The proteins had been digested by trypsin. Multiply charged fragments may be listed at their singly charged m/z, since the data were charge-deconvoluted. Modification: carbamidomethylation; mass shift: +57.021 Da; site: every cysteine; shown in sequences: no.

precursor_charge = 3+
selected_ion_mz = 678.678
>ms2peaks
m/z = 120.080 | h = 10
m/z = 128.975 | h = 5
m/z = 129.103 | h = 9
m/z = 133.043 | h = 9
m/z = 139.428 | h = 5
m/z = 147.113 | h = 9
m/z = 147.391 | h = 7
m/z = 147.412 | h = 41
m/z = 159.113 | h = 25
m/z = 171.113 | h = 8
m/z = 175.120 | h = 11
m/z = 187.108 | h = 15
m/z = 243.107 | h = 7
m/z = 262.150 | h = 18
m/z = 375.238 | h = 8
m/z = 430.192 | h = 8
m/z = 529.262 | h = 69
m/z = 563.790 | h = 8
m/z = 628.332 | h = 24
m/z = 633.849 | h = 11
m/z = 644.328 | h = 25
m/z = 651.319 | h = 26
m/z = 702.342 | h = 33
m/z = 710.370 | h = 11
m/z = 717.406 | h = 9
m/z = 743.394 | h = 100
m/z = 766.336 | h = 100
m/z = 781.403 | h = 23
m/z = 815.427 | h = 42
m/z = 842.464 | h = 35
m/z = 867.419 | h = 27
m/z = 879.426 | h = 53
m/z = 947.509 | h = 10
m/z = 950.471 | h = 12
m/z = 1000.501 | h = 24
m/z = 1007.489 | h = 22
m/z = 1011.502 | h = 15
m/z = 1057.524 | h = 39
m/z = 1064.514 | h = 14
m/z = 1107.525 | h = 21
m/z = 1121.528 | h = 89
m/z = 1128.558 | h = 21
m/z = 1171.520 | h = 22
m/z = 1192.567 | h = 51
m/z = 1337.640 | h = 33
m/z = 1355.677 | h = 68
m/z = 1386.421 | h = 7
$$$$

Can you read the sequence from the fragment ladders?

Precursor m/z 678.678 at 3+ works out to 2033.012 Da neutral mass.

Series: y; read from: C-terminus; start: water plus a proton (19.018):
y1 175.120: +156.102 = R
y2 262.150: +87.030 = S
y3 375.238: +113.088 = L/I
y5 651.319: +276.081 = a gap consistent with E + M(+15.99)
y6 766.336: +115.017 = D
y7 879.426: +113.090 = L/I
y8 950.471: +71.045 = A
y9 1007.489: +57.018 = G
y10 1064.514: +57.025 = G
y11 1121.528: +57.014 = G
y12 1192.567: +71.039 = A
Mass difference, last y ion to MH+: 841.45 = a gap (residues unknown)

The b series is read from the N-terminus and starts from a proton (1.007):
b(n) 644.328: +643.321 = a gap (residues unknown)
b(n) 743.394: +99.066 = V
b(n) 842.464: +99.070 = V

So far the sequence reads (643.321 Da)VVAGGGALD(276.081 Da)LSR, with masses in place of the unread parts. I and L are not distinguished.

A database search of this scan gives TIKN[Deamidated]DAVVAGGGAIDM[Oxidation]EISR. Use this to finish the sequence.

The gap of 643.321 is TIKN[Deamidated]DA, calculated 643.318.
The gap of 276.081 is M[Oxidation]E, calculated 276.078.
Peptide mass: 2033.010 Da (calculated).

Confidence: probable
What each peak is: 175.120 [y1+], 262.150 [y2+], 375.238 [y3+], 651.319 [y5+], 766.336 [y6+], 879.426 [y7+], 950.471 [y8+], 1007.489 [y9+], 1064.514 [y10+], 1121.528 [y11+], 1192.567 [y12+], 644.328 [b6+], 743.394 [b7+], 842.464 [b8+], 702.342 [y6-CH4SO+], 815.427 [y7-CH4SO+], 171.113 [internal AV], 430.192 [internal KN[Deamidated]DA]